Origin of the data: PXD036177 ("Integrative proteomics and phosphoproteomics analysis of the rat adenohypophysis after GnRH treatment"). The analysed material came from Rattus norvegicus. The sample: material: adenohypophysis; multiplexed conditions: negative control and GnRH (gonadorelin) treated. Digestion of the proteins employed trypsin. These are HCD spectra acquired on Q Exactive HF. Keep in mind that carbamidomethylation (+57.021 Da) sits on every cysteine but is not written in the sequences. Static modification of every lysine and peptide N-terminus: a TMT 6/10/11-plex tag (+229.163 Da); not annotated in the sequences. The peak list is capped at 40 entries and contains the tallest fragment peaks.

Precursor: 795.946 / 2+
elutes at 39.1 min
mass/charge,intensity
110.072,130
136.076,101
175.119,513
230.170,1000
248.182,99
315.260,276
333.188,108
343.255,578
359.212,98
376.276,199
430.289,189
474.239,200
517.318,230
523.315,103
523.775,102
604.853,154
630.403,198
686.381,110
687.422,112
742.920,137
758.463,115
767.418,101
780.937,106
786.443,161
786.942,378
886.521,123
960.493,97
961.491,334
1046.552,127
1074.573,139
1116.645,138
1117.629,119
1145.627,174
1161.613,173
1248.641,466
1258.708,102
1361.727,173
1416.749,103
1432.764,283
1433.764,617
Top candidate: LSSLGAQCVIASR
Est. probability: 99%
Modified residues: only the fixed ones
Formula: C64[13C]4H120N19[15N]O21S
Share of listed intensity explained: 63%
Cleavages seen: 11 of 12
Taxon: Rattus norvegicus
Observed mass: 1589.877 Da
Fragment matches: 175.119 y1, 333.188 y3, 961.491 y9, 1074.573 y10, 1161.613 y11, 1248.641 y12, 343.255 b1, 430.289 b2, 517.318 b3, 630.403 b4, 687.422 b5, 758.463 b6, 886.521 b7, 1046.552 b8, 1145.627 b9, 1258.708 b10, 315.260 a1, 1117.629 a9, 786.942 precursor-H2O^2, 230.170 intact tag